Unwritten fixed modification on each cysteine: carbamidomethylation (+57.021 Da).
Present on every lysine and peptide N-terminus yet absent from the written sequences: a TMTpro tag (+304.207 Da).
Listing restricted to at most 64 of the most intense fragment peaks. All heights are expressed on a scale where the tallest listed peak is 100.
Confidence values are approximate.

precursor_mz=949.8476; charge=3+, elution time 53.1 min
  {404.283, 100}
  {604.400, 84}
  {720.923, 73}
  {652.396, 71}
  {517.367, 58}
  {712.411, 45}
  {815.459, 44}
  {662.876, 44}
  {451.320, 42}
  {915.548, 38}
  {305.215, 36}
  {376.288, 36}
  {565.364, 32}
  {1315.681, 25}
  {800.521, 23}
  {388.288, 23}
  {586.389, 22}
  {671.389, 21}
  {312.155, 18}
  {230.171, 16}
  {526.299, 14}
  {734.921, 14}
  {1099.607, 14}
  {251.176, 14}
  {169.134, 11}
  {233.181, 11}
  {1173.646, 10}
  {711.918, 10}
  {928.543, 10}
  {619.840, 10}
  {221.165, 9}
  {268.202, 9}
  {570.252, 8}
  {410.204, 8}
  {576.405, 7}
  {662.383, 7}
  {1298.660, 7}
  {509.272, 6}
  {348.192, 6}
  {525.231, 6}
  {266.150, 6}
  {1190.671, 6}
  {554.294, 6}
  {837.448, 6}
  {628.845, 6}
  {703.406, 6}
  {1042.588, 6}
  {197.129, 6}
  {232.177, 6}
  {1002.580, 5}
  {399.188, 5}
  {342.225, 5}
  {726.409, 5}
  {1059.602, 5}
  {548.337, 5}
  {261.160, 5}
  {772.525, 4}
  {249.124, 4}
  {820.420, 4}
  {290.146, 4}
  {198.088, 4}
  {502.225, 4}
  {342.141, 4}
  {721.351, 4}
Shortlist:
* VLSPVDSGNM[Oxidation]LVSEGNLYSNK - 90%
Mods: oxidation on M10
Elemental formula: C111[13C]14H205N27[15N]4O41S
Calculated monoisotopic mass: 2846.4981 Da
Matched intensity: 63%
Observed mass: 2846.521 Da
Residues whose order the peaks leave open: P4-V5, M10-V12, S13-E14
Ion assignments: 169.134 (internal PV-CO); 197.129 (internal PV); 305.215 (tag ion); 312.155 (internal PVD); 376.288 (a1); 399.188 (internal SPVD); 404.283 (b1); 451.320 (y1); 517.367 (b2); 548.337 (y2-NH3); 565.364 (y2); 570.252 (internal PVDSGN); 576.405 (a3); 586.389 (b3-H2O); 604.400 (b3); 652.396 (y3); 772.525 (a5); 800.521 (b5); 815.459 (y4); 915.548 (b6); 928.543 (y5); 1002.580 (b7); 1042.588 (y6); 1059.602 (b8); 1099.607 (y7); 1173.646 (b9); 1298.660 (y9-NH3); 1315.681 (y9)

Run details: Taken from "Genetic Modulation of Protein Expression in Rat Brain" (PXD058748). Sample source (organism): Rattus norvegicus. Experimental condition: material: whole brain. Enzyme used for proteolysis: trypsin. Instrument used: Orbitrap Fusion. Fragmentation used: HCD.